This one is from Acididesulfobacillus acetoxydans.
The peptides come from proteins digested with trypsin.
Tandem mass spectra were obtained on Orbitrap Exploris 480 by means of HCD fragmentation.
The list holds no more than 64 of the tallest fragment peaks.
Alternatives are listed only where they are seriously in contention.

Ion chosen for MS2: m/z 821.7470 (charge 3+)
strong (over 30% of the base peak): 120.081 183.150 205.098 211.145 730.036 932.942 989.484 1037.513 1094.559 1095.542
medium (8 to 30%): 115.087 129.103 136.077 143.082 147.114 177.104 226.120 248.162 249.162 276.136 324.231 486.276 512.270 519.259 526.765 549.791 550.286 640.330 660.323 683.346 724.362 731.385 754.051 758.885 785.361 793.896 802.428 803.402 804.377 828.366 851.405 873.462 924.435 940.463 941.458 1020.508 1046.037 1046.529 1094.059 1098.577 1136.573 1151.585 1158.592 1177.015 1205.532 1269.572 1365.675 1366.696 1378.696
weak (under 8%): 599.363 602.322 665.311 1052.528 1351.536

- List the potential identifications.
  FGAPLLYDAHNQVPHYQYTTK, 0.99

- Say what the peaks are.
  147.114  y1
248.162  y2
512.270  y4
640.330  y5
803.402  y6
940.463  y7
1037.513  y8
519.259  y8^2
1136.573  y9
1378.696  y11
793.896  y13^2
851.405  y14^2
932.942  y15^2
989.484  y16^2
1046.037  y17^2
1094.559  y18^2
730.036  y18^3
1158.592  y20^2
205.098  b2
276.136  b3
486.276  b5
599.363  b6
129.103  y1-H2O
924.435  y15-NH3^2
177.104  a2
183.150  internal PL-CO
211.145  internal PL
226.120  internal GAP
324.231  internal PLL
602.322  internal PLLYD
120.081  F immonium
136.077  Y immonium